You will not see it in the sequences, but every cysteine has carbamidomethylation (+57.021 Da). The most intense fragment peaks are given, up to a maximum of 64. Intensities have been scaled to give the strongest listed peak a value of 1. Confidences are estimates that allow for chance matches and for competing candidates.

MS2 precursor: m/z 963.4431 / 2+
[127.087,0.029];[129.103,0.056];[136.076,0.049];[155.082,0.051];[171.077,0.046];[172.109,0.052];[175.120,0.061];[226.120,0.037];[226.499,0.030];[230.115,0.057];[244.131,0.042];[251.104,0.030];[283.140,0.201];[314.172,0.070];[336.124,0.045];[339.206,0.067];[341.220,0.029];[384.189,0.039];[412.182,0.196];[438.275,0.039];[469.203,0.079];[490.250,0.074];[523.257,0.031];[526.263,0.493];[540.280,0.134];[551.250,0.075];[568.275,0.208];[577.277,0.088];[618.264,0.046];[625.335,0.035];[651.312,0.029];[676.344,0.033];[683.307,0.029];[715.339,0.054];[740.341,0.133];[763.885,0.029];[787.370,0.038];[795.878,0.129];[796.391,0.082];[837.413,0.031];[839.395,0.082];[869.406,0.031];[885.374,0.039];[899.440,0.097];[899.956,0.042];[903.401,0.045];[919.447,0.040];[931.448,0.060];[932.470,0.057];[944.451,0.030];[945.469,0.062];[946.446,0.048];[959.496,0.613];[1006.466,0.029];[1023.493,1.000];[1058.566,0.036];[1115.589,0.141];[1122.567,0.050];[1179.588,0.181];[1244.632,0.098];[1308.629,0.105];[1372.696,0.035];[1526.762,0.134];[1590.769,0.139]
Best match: TSM[Oxidation]PGQEGVPSVYSPM[Oxidation]AR (prob. 99%)
Modifications: oxidation on M3 and oxidation on M16
Precursor error: +3.0 ppm
Intensity explained: 69%
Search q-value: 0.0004
Precursor neutral mass: 1924.872 Da
Peak labels:
[127.087,0.029] [unknown];[129.103,0.056] [unknown];[136.076,0.049] [Imm-Y];[155.082,0.051] [unknown];[171.077,0.046] [b2-H2O];[172.109,0.052] [unknown];[175.120,0.061] [y1];[226.120,0.037] [unknown];[226.499,0.030] [unknown];[230.115,0.057] [unknown];[244.131,0.042] [unknown];[251.104,0.030] [unknown];[283.140,0.201] [internal PGQ];[314.172,0.070] [unknown];[336.124,0.045] [b3];[339.206,0.067] [unknown];[341.220,0.029] [unknown];[384.189,0.039] [unknown];[412.182,0.196] [internal PGQE];[438.275,0.039] [unknown];[469.203,0.079] [internal PGQEG];[490.250,0.074] [y4];[523.257,0.031] [unknown];[526.263,0.493] [unknown];[540.280,0.134] [unknown];[551.250,0.075] [unknown];[568.275,0.208] [internal PGQEGV];[577.277,0.088] [y5];[618.264,0.046] [b6];[625.335,0.035] [unknown];[651.312,0.029] [unknown];[676.344,0.033] [y6-CH4SO];[683.307,0.029] [b7-CH4SO];[715.339,0.054] [unknown];[740.341,0.133] [y6];[763.885,0.029] [y15-CH4SO^2];[787.370,0.038] [y15-NH3^2];[795.878,0.129] [y15^2];[796.391,0.082] [unknown];[837.413,0.031] [unknown];[839.395,0.082] [b9-CH4SO];[869.406,0.031] [y16^2];[885.374,0.039] [b9-H2O];[899.440,0.097] [unknown];[899.956,0.042] [unknown];[903.401,0.045] [b9];[919.447,0.040] [unknown];[931.448,0.060] [precursor-CH4SO^2];[932.470,0.057] [unknown];[944.451,0.030] [unknown];[945.469,0.062] [unknown];[946.446,0.048] [unknown];[959.496,0.613] [y9-CH4SO];[1006.466,0.029] [y9-NH3];[1023.493,1.000] [y9];[1058.566,0.036] [y10-CH4SO];[1115.589,0.141] [y11-CH4SO];[1122.567,0.050] [y10];[1179.588,0.181] [y11];[1244.632,0.098] [y12-CH4SO];[1308.629,0.105] [y12];[1372.696,0.035] [y13-CH4SO];[1526.762,0.134] [y15-CH4SO];[1590.769,0.139] [y15]

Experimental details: Material from Sporothrix sp. was analysed. Proteolytic enzyme: trypsin. How were the spectra acquired? On Orbitrap Exploris 480, using HCD.